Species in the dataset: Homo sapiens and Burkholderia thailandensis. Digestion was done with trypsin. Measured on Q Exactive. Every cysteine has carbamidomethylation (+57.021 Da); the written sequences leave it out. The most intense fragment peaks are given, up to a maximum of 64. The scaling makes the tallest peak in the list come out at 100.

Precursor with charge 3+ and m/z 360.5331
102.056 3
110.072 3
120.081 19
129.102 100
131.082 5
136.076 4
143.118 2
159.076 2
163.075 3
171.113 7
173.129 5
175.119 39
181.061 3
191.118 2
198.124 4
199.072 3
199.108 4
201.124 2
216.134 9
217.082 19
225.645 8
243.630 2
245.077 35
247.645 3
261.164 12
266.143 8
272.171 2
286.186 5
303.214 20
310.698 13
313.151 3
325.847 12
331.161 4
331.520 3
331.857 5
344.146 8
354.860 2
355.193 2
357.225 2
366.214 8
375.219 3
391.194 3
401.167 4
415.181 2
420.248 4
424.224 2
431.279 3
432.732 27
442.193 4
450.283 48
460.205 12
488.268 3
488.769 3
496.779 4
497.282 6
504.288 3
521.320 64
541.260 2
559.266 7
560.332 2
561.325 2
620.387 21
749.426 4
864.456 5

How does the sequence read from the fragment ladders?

The precursor ion (m/z 360.5331, charge 3+) has a neutral mass of 1078.577 Da.

y-ion series, C-terminus onward, starting at 19.018 (water plus a proton):
y1 175.119: +156.101 = R
y2 303.214: +128.095 = K
y3 450.283: +147.069 = F
y4 521.320: +71.037 = A
y5 620.387: +99.067 = V
y6 749.426: +129.039 = E
y7 864.456: +115.030 = D
Spacing between the final y ion and MH+: 215.13 = a gap that fits K + S (order open)

Start at 1.007 (a proton) and follow the b series from the N-terminus:
b2 216.134: +215.127 = a gap that fits K + S (order open)
b3 331.161: +115.027 = D
b4 460.205: +129.044 = E

These steps get as far as (215.127 Da)DEVAFKR, leaving the gaps open.

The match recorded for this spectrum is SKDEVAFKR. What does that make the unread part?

215.127 = SK (calculated 215.127)
Whole peptide: calculated 1078.577 Da, measured 1078.577.

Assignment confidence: almost certain, 99%
Peaks accounted for: 521.320: y4 | 450.283: y3 | 175.119: y1 | 245.077: DE internal | 432.732: y7²⁺ | 620.387: y5 | 303.214: y2 | 217.082: DE-CO internal | 120.081: immonium F | 310.698: y5²⁺ | 460.205: b4 | 261.164: y4²⁺ | 216.134: b2 | 225.645: y3²⁺ | 366.214: y6-H2O²⁺ | 344.146: DEV internal | 171.113: VA internal | 286.186: y2-NH3 | 864.456: y7 | 331.161: b3 | 442.193: b4-H2O | 199.108: b2-NH3 | 496.779: y8²⁺ | 198.124: b2-H2O | 749.426: y6 | 331.520: y8³⁺ | 102.056: immonium E | 375.219: y6²⁺ | 313.151: b3-H2O | 488.769: y8-NH3²⁺ isotope | 504.288: y4-NH3 | 488.268: y8-NH3²⁺ | 415.181: DEVA internal | 143.118: VA-CO internal | 355.193: precursor-NH3³⁺ isotope | 541.260: b5-H2O | 424.224: y7-NH3²⁺ | 354.860: precursor-NH3³⁺